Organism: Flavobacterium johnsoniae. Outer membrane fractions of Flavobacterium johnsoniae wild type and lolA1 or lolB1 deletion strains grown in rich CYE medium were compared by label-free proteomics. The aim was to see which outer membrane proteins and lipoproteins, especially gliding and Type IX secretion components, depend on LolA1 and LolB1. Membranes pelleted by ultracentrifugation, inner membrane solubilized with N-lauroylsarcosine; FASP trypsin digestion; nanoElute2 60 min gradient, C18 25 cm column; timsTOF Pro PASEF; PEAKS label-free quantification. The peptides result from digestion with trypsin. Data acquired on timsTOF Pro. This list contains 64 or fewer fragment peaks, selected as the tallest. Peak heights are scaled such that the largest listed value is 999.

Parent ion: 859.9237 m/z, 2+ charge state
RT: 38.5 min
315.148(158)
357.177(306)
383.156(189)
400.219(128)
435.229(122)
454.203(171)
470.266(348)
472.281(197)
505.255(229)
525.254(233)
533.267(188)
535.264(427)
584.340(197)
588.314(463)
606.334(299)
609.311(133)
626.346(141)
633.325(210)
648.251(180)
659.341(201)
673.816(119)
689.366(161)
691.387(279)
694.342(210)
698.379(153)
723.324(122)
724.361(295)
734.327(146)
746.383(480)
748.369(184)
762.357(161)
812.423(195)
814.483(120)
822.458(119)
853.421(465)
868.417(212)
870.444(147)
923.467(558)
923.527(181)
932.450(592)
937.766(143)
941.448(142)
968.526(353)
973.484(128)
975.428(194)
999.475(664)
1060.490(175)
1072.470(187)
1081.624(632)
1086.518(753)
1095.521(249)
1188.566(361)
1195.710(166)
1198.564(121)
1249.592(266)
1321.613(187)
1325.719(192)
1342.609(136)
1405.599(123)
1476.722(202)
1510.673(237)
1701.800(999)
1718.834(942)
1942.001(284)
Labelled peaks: 609.31 = y5+ | 923.47 = y8+ +SLN | 1086.52 = y9+ +Y | 1249.59 = y10+ +Y | 1476.72 = y12+ +NI | 357.18 = b3+ +IEN | 470.27 = b4+ +I | 633.33 = b5+ +Y | 535.26 = y9-NH3++
First choice: IENIYYSLNSNNFK (0.90)
Modifications: none | Formula: C78H115N19O25 | Precursor mass error: +1.0 ppm | Bond coverage: 6 of 13 | Species: Flavobacterium johnsoniae | Precursor neutral mass: 1717.833 Da | Residues whose order the peaks leave open: I1-E2, S7-N9, S10-K14
Likely co-fragmented peptide: RNTLVNGGGVILEGVYADGTPNTTR, 3+, precursor 858.78. Ions: 588.31 = y5+ | 689.37 = y6+ | 746.38 = y7+ | 932.45 = y9+ | 1081.62 = b11+ | 1095.52 = y10+